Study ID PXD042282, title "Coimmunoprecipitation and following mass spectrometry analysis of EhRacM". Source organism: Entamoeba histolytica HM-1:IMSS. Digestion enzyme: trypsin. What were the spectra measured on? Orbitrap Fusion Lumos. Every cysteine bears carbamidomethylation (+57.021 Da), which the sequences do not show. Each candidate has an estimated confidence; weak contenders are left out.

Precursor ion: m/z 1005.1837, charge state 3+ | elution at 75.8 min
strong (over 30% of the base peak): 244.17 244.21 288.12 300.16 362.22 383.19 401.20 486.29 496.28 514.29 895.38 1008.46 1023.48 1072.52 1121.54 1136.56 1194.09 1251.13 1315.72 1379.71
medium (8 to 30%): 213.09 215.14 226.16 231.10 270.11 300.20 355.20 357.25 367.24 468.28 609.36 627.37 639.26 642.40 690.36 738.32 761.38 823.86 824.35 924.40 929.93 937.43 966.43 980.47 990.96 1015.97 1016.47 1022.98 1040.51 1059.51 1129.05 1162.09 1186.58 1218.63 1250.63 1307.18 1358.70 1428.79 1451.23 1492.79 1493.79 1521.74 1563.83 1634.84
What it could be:
1. IGETIIGEEEIEHAIPAEM[Oxidation]GHVWVIPK (90%)
Monoisotopic mass: 3012.5267 Da | Precursor error: +0.9 ppm | Intensity explained: 62%
Peak annotations: y2 at 244.17; y12 at 1379.71; b4-H2O at 383.19; y22++ 13C at 1251.13; b4 at 401.20; y21++ at 1194.09; b5-H2O at 496.28; b5 at 514.29; y12-CH4SO at 1315.72; a5 at 486.29; int. GET at 288.12; b3 at 300.16; b15 at 1634.84; y12++ at 690.36; int. GET-H2O at 270.11; y22++ at 1250.63; b14 at 1521.74; y3 at 357.25; y21-CH4SO++ at 1162.09; y22-CH4SO++ at 1218.63; y8++ at 468.28; b22++ at 1186.58; b14++ at 761.38; y5 at 642.40; y13 13C at 1493.79; int. PAEM[Oxidation]GH at 639.26; int. ET-H2O at 213.09; int. ET at 231.10; y14 at 1563.83; b6 at 627.37; y23++ at 1307.18; y13-CH4SO at 1428.79; int. TI at 215.14; b6-H2O at 609.36; y2-H2O at 226.16; y13 at 1492.79; b20-H2O++ at 1059.51